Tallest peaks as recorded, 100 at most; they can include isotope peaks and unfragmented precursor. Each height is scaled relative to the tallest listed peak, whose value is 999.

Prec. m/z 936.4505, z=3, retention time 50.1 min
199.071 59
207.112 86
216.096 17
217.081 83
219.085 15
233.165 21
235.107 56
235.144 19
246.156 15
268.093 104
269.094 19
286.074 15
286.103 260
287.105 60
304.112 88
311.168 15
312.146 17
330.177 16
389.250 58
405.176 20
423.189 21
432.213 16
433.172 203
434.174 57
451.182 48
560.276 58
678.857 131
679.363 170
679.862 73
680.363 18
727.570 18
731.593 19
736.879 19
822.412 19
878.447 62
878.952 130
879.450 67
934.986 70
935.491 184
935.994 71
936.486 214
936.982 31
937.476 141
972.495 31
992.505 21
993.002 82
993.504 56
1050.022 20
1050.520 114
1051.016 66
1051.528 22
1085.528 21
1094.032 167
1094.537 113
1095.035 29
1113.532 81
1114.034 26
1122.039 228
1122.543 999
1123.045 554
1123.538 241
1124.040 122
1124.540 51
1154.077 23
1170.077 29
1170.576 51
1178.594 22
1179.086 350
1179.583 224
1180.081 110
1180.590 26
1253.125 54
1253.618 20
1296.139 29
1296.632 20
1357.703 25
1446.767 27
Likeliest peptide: DTSFLGSDDIGN(+0.98)IDVREPELEDLTR
ID confidence: moderate, 75%
Alternative assignments: none
Measured neutral mass: 2806.330 Da
Ion assignments: 389.250 [y(3)]; 972.495 [y(8)]; 678.857 [y(11)^2]; 878.952 [y(15)^2]; 993.002 [y(17)^2]; 1050.520 [y(18)^2]; 1094.032 [y(19)^2]; 1122.543 [y(20)^2]; 1179.086 [y(21)^2]; 1296.139 [y(23)^2]; 217.081 [b(2)]; 304.112 [b(3)]; 451.182 [b(4)]; 1085.528 [y(19)-NH3^2]; 1113.532 [y(20)-H2O^2]; 1170.077 [y(21)-H2O^2]; 1170.576 [y(21)-NH3^2]; 199.071 [b(2)-H2O]; 286.103 [b(3)-H2O]; 433.172 [b(4)-H2O]; 423.189 [a(4)]; 287.105 [b(3)-H2O+i]; 434.174 [b(4)-H2O+i]; 679.363 [y(11)^2+i]; 679.862 [y(11)^2+2i]; 680.363 [y(11)^2+3i]; 879.450 [y(15)^2+i]; 993.504 [y(17)^2+i]; 1051.016 [y(18)^2+i]; 1094.537 [y(19)^2+i]; 1095.035 [y(19)^2+2i]; 1114.034 [y(20)-H2O^2+i]; 1123.045 [y(20)^2+i]; 1123.538 [y(20)^2+2i]; 1124.040 [y(20)^2+3i]; 1179.583 [y(21)^2+i]; 1180.081 [y(21)^2+2i]; 1180.590 [y(21)^2+3i]; 1296.632 [y(23)^2+i]

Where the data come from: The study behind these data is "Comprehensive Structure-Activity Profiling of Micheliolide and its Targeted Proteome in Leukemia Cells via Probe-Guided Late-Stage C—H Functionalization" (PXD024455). The sample is from Homo sapiens. Experimental condition: strain: M9-ENL1; material: cell lysate; extract: neutravidin pull-down with biotinylated micheliolide probe. Digest: trypsin. These are HCD spectra acquired on Q Exactive Plus.